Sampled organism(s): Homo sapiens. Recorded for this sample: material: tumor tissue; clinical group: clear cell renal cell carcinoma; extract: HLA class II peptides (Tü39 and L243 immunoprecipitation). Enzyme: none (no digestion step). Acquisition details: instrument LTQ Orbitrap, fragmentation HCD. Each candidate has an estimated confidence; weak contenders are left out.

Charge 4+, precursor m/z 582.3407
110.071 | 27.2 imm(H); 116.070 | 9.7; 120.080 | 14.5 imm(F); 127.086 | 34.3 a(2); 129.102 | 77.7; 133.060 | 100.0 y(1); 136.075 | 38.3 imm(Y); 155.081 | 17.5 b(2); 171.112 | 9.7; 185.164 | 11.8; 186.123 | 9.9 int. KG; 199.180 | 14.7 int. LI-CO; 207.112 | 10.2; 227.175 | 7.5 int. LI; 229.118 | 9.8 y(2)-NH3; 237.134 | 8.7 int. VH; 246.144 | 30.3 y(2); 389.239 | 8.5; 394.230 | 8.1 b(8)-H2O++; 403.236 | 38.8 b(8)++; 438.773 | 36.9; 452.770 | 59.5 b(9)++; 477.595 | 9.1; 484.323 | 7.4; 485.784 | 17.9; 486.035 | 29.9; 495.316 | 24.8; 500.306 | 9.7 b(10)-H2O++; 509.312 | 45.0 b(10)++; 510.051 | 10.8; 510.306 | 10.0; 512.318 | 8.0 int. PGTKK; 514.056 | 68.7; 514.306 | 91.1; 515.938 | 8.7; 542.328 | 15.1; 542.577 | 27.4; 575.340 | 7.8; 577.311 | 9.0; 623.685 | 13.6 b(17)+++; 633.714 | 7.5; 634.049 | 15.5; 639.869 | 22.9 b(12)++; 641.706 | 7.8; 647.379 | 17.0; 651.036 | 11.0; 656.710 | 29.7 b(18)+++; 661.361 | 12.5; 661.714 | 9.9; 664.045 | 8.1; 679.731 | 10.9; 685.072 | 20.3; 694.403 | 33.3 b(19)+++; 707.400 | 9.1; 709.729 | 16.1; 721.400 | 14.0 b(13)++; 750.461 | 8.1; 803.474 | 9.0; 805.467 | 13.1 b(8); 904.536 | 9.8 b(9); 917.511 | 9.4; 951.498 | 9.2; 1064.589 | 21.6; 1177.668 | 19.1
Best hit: GPGTKKVHVIFNYKGKNVLIN
Match probability: 0.99
Calculated mass: 2325.3321 Da; Mass error: +0.7 ppm; Explained intensity: 46%; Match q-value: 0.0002; Precursor neutral mass: 2325.334 Da